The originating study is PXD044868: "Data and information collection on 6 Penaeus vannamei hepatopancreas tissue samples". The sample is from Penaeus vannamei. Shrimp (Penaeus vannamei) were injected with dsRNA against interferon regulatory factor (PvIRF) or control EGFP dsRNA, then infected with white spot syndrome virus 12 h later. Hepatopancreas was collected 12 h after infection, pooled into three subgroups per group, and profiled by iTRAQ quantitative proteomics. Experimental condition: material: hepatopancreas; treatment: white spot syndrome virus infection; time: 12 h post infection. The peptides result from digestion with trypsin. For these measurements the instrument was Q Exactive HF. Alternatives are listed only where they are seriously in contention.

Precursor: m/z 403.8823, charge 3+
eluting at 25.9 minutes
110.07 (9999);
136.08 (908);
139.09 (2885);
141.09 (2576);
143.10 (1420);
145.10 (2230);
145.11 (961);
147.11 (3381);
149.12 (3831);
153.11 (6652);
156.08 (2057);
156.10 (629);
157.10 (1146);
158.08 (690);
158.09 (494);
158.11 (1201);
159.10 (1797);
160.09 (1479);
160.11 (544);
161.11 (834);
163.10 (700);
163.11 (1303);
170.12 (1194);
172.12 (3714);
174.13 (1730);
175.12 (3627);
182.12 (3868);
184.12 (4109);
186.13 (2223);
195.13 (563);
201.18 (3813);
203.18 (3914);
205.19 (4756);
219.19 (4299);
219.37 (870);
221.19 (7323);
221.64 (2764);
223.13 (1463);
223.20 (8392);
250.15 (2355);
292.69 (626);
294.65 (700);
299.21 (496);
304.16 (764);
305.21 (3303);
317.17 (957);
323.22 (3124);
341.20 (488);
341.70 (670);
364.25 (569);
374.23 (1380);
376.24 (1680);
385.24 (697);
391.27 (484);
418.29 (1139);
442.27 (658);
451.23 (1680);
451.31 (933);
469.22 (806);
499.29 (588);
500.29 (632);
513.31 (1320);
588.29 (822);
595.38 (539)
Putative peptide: [+304.2054]-AIDHMYR
Conf.: favoured
Close rivals: n/a
Neutral mass: 1208.625 Da
Assigned peaks:
110.07,immonium H
136.08,immonium Y
158.09,y1-17
175.12,y1
376.24,b1
469.22,y3